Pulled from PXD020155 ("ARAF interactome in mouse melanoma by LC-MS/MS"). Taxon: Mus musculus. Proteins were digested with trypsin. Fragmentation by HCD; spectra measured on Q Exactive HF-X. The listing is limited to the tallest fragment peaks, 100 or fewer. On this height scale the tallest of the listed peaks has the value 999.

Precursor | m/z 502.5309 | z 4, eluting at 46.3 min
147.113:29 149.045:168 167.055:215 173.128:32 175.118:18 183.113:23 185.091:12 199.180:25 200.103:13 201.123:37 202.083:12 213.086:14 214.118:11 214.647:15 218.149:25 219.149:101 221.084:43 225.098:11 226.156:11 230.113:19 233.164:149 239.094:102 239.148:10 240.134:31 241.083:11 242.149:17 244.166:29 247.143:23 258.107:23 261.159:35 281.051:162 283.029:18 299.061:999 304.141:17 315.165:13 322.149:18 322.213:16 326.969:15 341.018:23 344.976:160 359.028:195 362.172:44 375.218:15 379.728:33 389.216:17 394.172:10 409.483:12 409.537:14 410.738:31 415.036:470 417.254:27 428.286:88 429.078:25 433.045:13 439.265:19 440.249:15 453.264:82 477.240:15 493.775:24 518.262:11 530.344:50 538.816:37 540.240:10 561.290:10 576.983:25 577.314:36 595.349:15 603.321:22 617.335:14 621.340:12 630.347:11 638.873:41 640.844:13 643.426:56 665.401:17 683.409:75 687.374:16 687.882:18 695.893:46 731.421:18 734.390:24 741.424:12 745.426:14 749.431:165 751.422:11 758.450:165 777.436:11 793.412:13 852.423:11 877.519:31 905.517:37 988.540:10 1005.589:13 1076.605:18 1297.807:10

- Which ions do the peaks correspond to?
  147.11 → y1+ +K
218.15 → y2+ +A
428.29 → y4+ +PL
214.65 → y4++
749.43 → y7+ +PSH
375.22 → y7++
877.52 → y8+ +K
439.27 → y8++
1005.59 → y9+ +Q
1076.61 → y10+ +A
538.82 → y10++
595.35 → y11++ +L
638.87 → y12++ +S
695.89 → y13++ +N
745.43 → y14++ +V
261.16 → b2+ +FL
389.22 → b3+ +Q
518.26 → b4+ +E
617.34 → b5+ +V
201.12 → y2-NH3+
731.42 → y7-H2O+
988.54 → y9-NH3+
630.35 → y12-NH3++
687.37 → y13-NH3++
233.16 → a2+
687.88 → y13-NH3++ M+1

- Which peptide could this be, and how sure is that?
  #1 FLQEVNSLAQKPSHPLAK | 99%